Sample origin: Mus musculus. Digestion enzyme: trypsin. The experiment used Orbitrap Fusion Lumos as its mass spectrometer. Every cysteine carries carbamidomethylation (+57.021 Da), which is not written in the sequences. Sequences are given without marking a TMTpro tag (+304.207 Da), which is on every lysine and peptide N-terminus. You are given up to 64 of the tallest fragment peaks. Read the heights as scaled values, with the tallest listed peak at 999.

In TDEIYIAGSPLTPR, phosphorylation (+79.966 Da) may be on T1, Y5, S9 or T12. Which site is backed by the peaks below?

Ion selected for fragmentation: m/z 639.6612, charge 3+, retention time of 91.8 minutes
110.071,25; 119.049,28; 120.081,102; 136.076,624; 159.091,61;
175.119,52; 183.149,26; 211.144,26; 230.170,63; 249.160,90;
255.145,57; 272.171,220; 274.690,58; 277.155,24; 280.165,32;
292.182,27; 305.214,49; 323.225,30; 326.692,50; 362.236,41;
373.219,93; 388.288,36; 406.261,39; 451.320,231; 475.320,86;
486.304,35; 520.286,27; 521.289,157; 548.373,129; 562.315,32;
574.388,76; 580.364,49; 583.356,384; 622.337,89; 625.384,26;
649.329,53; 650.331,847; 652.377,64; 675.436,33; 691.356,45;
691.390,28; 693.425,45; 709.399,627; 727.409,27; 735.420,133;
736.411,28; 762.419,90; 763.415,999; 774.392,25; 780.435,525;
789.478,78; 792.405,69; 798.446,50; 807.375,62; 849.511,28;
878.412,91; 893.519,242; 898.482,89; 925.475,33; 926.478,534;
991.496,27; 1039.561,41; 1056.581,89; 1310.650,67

The location is S9: TDEIYIAGS(ph)PLTPR. y(3) at 373.219, y(4) at 486.304 and y(5) at 583.356 will fit S9 but will not fit T12. Fits S9, not Y5: y(7) at 807.375, y(8) at 878.412 and b(5) at 926.478. b(3) at 650.331, b(4) at 763.415 and b(5) at 926.478: consistent with S9, not with T1.

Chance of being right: 0.99
Fragment ions:
| m/z | ion |
|---|---|
| 175.119 | y(1) |
| 272.171 | y(2) |
| 373.219 | y(3) |
| 486.304 | y(4) |
| 583.356 | y(5) |
| 292.182 | y(5)++ |
| 807.375 | y(7) |
| 878.412 | y(8) |
| 991.496 | y(9) |
| 406.261 | b(1) |
| 521.289 | b(2) |
| 650.331 | b(3) |
| 763.415 | b(4) |
| 926.478 | b(5) |
| 1039.561 | b(6) |
| 255.145 | y(2)-NH3 |
| 652.377 | y(6)-H3PO4 |
| 326.692 | y(6)-H3PO4++ |
| 709.399 | y(7)-H3PO4 |
| 780.435 | y(8)-H3PO4 |
| 893.519 | y(9)-H3PO4 |
| 1056.581 | y(10)-H3PO4 |
| 622.337 | a(3) |
| 735.420 | a(4) |
| 898.482 | a(5) |
| 183.149 | int. PL-CO |
| 211.144 | int. PL |
| 249.160 | int. IY-CO |
| 277.155 | int. IY |
| 136.076 | immonium Y |
| 305.214 | intact tag |